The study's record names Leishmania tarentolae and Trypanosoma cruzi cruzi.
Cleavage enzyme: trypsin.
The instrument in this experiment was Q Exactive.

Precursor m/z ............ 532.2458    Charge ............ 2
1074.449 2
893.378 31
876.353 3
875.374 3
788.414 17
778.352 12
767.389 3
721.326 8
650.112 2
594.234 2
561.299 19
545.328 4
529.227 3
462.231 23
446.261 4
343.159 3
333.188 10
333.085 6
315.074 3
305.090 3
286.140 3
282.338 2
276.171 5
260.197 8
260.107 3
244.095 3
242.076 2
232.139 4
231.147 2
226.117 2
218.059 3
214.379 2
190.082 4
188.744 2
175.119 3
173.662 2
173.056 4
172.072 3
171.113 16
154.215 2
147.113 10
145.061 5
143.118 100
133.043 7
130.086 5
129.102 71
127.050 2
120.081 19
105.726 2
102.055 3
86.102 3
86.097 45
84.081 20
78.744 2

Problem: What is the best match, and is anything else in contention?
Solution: GLN(+0.98)GC(+57.02)VETGR
Confidence in the match: near certain, 99%

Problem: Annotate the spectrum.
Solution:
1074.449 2 ?
893.378 31 y8
876.353 3 y8-NH3
875.374 3 y8-H2O
788.414 17 ?
778.352 12 y7
767.389 3 ?
721.326 8 y6
650.112 2 ?
594.234 2 ?
561.299 19 y5
545.328 4 ?
529.227 3 ?
462.231 23 y4
446.261 4 ?
343.159 3 b4
333.188 10 y3
333.085 6 N(+0.98)GC(+57.02) internal
315.074 3 ?
305.090 3 ?
286.140 3 b3
282.338 2 ?
276.171 5 ?
260.197 8 ?
260.107 3 C(+57.02)V internal
244.095 3 ?
242.076 2 ?
232.139 4 y2
231.147 2 ?
226.117 2 ?
218.059 3 GC(+57.02) internal
214.379 2 ?
190.082 4 ?
188.744 2 ?
175.119 3 y1
173.662 2 ?
173.056 4 N(+0.98)G internal
172.072 3 ?
171.113 16 b2
154.215 2 ?
147.113 10 ?
145.061 5 N(+0.98)G-CO internal
143.118 100 a2
133.043 7 imm(C(cam))
130.086 5 ?
129.102 71 ?
127.050 2 ?
120.081 19 ?
105.726 2 ?
102.055 3 imm(E)
86.102 3 ?
86.097 45 imm(L/I)
84.081 20 ?
78.744 2 ?

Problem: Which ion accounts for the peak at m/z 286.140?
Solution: m/z 286.140 is identified as b3, representing the first 3 residues (GLN), charge 1+.